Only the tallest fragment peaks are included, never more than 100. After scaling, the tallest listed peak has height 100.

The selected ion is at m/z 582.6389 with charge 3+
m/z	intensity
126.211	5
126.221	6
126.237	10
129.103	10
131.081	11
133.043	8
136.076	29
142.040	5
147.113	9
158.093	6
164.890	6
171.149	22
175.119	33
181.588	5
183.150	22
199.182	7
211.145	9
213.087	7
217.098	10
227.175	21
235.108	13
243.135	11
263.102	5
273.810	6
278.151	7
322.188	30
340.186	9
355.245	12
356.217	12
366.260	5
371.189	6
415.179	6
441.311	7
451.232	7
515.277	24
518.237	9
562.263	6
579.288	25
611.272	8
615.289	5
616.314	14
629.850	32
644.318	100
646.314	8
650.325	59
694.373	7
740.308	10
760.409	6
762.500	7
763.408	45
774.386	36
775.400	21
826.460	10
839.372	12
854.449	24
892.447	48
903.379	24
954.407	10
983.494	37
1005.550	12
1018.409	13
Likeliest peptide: RVVC(+57.02)EPLELAQEFR
Confidence: 0.99
Modified residues: carbamidomethylation on C4
Elemental formula: C76H124N22O23S
Mass error: +1.0 ppm
Cleavages seen: 11 of 13
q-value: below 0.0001
Protein's organism: Drosophila melanogaster
Neutral mass: 1744.895 Da
Residues whose order the peaks leave open: R1-V3
Explained peaks: 175.119 [y1+]; 322.188 [y2+]; 451.232 [y3+]; 579.288 [y4+]; 650.325 [y5+]; 763.408 [y6+]; 892.447 [y7+]; 1005.550 [y8+]; 616.314 [y10++]; 355.245 [b3+]; 515.277 [b4+]; 644.318 [b5+]; 371.189 [b6++]; 854.449 [b7+]; 983.494 [b8+]; 158.093 [y1-NH3+]; 562.263 [y4-NH3+]; 826.460 [a7+]; 183.150 [int(PL-CO)]; 211.145 [int(PL)]; 243.135 [int(LE)]; 340.186 [int(EPL)]; 356.217 [int(LEL)]; 133.043 [imm(C(cam))]

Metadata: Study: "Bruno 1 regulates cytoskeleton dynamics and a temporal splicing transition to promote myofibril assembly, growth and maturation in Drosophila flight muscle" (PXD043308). Sample organism: Drosophila melanogaster. Sample conditions: material: flight muscle. The proteins had been digested by trypsin. For these measurements the instrument was Q Exactive HF and fragmentation was done by HCD.